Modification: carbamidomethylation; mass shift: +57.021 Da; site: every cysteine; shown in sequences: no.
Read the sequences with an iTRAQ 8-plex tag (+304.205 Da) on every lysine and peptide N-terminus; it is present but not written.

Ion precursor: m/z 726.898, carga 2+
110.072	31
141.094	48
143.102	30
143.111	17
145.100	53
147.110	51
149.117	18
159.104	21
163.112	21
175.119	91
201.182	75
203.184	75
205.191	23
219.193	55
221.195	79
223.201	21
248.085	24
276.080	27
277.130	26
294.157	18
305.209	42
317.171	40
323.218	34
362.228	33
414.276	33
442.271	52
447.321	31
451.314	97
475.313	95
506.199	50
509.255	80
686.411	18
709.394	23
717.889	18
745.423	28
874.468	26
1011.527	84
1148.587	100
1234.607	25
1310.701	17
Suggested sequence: HHEAAISLDR
Probability: 0.90
Competing matches: none found
Modified residues: only the fixed ones | Theoretical neutral mass: 1451.7788 Da | Intensity explained: 21% | Backbone bonds with an ion: 4 of 9 | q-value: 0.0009 | Source protein: Phospholipid-transporting ATPase (C7M84_004527, A0A3R7T1R5)
Fragment matches: y_1 +R (175.119), y_7 (745.423), y_8 +E (874.468), y_9 +H (1011.527), b_1 +H (442.271), a_1 (414.276), precursor-H2O²⁺ (717.889), imm(H) (110.072)

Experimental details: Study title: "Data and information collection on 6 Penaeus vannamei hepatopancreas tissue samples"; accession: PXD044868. Organism: Penaeus vannamei. The sample: material: hepatopancreas; treatment: white spot syndrome virus infection; time: 12 h post infection. Proteins were proteolysed with trypsin. The measurements were made on Q Exactive HF.